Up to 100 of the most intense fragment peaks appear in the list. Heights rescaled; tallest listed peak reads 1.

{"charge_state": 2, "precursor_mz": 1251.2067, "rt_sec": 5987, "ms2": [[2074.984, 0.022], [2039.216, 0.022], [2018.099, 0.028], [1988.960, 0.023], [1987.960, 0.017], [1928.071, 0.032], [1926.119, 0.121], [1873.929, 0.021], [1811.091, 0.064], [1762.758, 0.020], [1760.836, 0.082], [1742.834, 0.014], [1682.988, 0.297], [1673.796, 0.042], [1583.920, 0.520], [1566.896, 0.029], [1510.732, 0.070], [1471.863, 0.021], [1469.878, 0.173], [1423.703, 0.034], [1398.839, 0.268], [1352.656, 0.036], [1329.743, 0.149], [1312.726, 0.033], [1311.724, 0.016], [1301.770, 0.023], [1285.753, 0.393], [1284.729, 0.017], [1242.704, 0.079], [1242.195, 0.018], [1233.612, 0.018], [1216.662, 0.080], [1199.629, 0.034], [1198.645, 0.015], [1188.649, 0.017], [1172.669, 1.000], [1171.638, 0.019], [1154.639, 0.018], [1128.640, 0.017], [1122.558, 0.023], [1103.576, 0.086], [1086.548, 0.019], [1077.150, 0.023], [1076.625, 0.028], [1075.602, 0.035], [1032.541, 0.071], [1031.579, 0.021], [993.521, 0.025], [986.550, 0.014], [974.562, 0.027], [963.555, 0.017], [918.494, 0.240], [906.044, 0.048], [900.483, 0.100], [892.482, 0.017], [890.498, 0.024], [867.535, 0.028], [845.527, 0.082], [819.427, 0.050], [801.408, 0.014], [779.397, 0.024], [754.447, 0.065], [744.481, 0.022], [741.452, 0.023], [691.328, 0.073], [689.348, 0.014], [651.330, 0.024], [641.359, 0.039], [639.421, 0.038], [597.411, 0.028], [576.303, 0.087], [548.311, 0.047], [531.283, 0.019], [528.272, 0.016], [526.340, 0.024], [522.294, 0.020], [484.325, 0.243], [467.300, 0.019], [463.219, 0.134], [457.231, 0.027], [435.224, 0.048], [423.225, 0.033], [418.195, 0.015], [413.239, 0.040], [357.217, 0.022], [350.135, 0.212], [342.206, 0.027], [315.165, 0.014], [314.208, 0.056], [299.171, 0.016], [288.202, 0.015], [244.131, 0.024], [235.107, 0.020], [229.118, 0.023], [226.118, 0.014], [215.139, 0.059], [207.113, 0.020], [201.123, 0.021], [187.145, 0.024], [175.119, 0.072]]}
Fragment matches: y1 at 175.119, int(DL-CO) at 201.123, a2 at 207.113, int(DL) at 229.118, b2 at 235.107, int(DK) at 244.131, y2 at 288.202, int(NAL) at 299.171, int(DLL) at 342.206, b3 at 350.135, int(LDK) at 357.217, a4 at 435.224, int(DLLD) at 457.231, b4 at 463.219, y4-NH3 at 467.300, y4 at 484.325, a5 at 548.311, b5 at 576.303, y5 at 597.411, int(PTETFI) at 689.348, b6 at 691.328, y6 at 744.481, b7-H2O at 801.408, b7 at 819.427, y7 at 845.527, a8 at 890.498, b8-H2O at 900.483, y16++ at 906.044, b8 at 918.494, y17++ at 963.555, y8 at 974.562, b9 at 1032.541, b10-NH3 at 1086.548, b10 at 1103.576, y10 at 1172.669, b11-H2O at 1198.645, b11-NH3 at 1199.629, b11 at 1216.662, precursor-H2O++ at 1242.195, precursor-NH3++ at 1242.704, y11 at 1285.753, b12-H2O at 1311.724, b12-NH3 at 1312.726, b12 at 1329.743, y12 at 1398.839, y13 at 1469.878, y14-NH3 at 1566.896, y14 at 1583.920, y15 at 1682.988, y16 at 1811.091, y17 at 1926.119, b18 at 2018.099
Peptide: AYDLLDKVNALLPTETFIPVIR [99%]
Mods: none
Theoretical neutral mass: 2500.3941 Da
Precursor mass error: +1.9 ppm
Explained intensity: 80%
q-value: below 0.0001
Source protein: HEAT repeat-containing protein 1 (HEATR1, Q9H583)
Position in protein: 1584-1605
Taxon: Homo sapiens
Precursor neutral mass: 2500.399 Da

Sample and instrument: organism=Homo sapiens. Cleaved with trypsin. Recorded with HCD fragmentation (instrument: Q Exactive HF).